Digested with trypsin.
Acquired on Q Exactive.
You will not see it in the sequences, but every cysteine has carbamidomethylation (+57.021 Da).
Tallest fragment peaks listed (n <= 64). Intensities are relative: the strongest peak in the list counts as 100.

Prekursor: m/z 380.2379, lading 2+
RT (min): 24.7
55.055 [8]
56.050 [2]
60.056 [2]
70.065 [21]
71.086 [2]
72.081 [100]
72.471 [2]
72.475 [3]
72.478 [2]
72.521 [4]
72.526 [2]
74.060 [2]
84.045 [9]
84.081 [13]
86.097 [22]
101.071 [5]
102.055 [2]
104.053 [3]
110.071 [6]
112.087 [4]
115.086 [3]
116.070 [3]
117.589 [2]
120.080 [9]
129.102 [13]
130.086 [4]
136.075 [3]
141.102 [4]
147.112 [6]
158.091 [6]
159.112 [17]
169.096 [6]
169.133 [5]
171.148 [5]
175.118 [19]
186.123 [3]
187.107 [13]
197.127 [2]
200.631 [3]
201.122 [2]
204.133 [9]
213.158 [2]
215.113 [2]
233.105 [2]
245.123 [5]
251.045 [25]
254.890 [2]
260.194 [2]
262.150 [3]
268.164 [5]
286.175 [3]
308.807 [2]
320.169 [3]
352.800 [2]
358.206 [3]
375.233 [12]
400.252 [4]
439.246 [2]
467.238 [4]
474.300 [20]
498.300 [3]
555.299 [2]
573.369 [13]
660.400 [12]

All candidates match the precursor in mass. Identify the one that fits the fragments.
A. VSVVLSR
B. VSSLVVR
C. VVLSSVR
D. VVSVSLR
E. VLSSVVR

Option A. The number of matched b and y ions is 8 for A, 4 for B, 2 for C, 5 for D and 3 for E.

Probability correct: 0.99
Assigned peaks: 72.081 (Imm-V) | 86.097 (Imm-L/I) | 112.087 (Imm-R-NH3) | 158.091 (y1-NH3) | 159.112 (a2) | 169.096 (b2-H2O) | 175.118 (y1) | 187.107 (b2) | 201.122 (int(LS)) | 213.158 (int(VL)) | 245.123 (y2-NH3) | 262.150 (y2) | 268.164 (b3-H2O) | 286.175 (b3) | 358.206 (y3-NH3) | 375.233 (y3) | 474.300 (y4) | 573.369 (y5) | 660.400 (y6)